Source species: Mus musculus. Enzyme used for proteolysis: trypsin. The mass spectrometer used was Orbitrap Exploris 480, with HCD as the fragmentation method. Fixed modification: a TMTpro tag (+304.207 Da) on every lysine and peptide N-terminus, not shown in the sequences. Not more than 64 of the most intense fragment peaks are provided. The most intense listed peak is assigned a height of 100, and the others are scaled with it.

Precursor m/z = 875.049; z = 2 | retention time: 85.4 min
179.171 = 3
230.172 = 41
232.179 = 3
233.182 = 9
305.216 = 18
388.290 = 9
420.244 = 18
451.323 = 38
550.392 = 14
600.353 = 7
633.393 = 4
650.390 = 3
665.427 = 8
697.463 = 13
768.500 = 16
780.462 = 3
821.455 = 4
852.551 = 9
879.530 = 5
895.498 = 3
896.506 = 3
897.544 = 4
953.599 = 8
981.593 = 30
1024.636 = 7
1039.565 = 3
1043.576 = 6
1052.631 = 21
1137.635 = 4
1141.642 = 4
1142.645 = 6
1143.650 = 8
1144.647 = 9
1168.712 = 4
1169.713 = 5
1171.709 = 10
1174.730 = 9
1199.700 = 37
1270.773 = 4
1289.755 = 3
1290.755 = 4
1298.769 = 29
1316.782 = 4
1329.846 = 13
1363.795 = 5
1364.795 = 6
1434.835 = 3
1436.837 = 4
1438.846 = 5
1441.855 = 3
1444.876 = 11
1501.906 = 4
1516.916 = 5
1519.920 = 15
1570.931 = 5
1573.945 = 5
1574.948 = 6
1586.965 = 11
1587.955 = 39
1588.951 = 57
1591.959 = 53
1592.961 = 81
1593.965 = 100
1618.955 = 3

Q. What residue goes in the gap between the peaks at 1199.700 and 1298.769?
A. Here the gap is 99.069, a match for valine (V) with its residue mass of 99.068.

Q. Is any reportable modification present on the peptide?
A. Negative.

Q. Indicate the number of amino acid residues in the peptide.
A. 7 residues in total.

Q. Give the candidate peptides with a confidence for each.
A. DKEAFVK (firm)

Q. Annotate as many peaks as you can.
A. 451.32 (y1+); 1199.70 (b5+); 981.59 (b3+); 1298.77 (b6+); 1052.63 (b4+); 305.22 (tag ion); 420.24 (b1+); 768.50 (y4+); 550.39 (y2+); 1329.85 (y6+); 697.46 (y3+); 1171.71 (a5+); 852.55 (b2+); 953.60 (a3+); 665.43 (y6++); 600.35 (b5++); 1024.64 (a4+); 879.53 (y5-H2O+); 897.54 (y5+); 1270.77 (a6+); 633.39 (KEA internal); 780.46 (KEAF internal)

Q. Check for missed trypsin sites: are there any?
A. Missed cleavages: 1; C-terminal to K2.

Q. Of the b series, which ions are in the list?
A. b1, b2, b3, b4, b5 and b6.